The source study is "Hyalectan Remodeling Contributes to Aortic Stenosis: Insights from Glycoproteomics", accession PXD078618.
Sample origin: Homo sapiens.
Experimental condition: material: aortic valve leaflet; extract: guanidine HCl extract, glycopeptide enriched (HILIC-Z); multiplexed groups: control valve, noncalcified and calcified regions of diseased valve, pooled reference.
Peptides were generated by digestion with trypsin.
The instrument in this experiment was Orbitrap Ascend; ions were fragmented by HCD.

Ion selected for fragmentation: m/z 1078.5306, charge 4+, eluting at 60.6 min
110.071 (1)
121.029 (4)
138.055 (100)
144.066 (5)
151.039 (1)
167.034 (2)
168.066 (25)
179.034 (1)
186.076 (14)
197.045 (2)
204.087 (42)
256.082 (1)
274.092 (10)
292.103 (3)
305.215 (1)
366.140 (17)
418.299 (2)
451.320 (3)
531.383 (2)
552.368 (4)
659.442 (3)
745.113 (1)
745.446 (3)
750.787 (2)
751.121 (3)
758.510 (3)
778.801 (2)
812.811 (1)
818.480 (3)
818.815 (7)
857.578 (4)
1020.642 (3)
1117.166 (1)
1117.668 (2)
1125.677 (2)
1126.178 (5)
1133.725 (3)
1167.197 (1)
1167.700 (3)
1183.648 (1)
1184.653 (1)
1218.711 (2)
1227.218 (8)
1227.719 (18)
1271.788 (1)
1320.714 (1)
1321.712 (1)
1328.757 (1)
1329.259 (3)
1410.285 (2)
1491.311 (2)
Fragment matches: 451.320 y1+ +K[+304.2071]; 552.368 y2+ +T; 418.299 b1+ +[+304.2071]-L; 531.383 b2+ +L; 659.442 b3+ +Q; 758.510 b4+ +V; 857.578 b5+ +V; 1020.642 b6+ +Y; 1133.725 b7+ +L; 138.055 HexNAc fragment; 144.066 HexNAc fragment; 168.066 HexNAc-2H2O; 186.076 HexNAc-H2O; 204.087 HexNAc; 366.140 HexHexNAc; 750.787 Y0+++; 818.480 Y1+++; 1125.677 Y0++; 1227.218 Y1++; 1328.757 Y2++; 110.071 imm(H); 305.215 intact tag; 751.121 Y0+++ M+1; 818.815 Y1+++ M+1; 1126.178 Y0++ M+1; 1227.719 Y1++ M+1; 1329.259 Y2++ M+1
Peptide call: [+304.2071]-LLQVVYLHSNNITK[+304.2071] plus an N-glycan near 2061 Da; its composition is open (probable, 90%)
Precursor neutral mass: 4310.093 Da